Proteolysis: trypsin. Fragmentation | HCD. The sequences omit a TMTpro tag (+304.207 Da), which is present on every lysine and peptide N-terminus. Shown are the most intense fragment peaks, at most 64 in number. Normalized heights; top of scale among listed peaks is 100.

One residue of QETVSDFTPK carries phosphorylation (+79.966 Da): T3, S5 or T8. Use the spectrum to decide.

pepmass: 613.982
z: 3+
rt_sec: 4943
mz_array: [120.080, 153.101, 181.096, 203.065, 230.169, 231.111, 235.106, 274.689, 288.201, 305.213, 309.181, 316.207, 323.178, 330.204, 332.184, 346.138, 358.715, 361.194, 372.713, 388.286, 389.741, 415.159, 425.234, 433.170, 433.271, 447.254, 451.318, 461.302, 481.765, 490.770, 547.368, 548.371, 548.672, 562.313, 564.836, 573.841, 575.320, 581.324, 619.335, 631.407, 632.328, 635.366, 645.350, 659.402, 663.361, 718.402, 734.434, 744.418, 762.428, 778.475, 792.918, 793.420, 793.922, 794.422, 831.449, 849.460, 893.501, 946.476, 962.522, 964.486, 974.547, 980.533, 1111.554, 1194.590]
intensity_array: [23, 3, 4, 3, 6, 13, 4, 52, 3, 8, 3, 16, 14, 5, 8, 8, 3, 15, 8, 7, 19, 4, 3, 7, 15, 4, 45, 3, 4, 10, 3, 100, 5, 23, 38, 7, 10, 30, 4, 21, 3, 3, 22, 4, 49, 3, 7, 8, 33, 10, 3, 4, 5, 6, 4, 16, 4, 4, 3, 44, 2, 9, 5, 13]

Modification site T8, peptide QETVSDFT[Phospho]PK. There is a fit between b5 at 849.460, b6 at 964.486 and b7 at 1111.554 and T8, and none between b5 at 849.460, b6 at 964.486 and b7 at 1111.554 and S5. Putting the modification on T8 matches b3 at 663.361, b4 at 762.428 and b6 at 964.486; putting it on T3 does not.

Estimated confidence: 99%
Marked peaks:
* 451.318 = y1
* 548.371 = y2
* 274.689 = y2^2+
* 433.271 = b1
* 562.313 = b2
* 663.361 = b3
* 762.428 = b4
* 849.460 = b5
* 964.486 = b6
* 1111.554 = b7
* 631.407 = y3-98
* 316.207 = y3-98^2+
* 778.475 = y4-98
* 389.741 = y4-98^2+
* 893.501 = y5-98
* 447.254 = y5-98^2+
* 980.533 = y6-98
* 490.770 = y6-98^2+
* 645.350 = b3-18
* 744.418 = b4-18
* 831.449 = b5-18
* 946.476 = b6-18
* 1194.590 = b8-98
* 635.366 = a3
* 734.434 = a4
* 581.324 = parent-98^3+
* 203.065 = internal SD
* 120.080 = imm(F)
* 305.213 = whole tag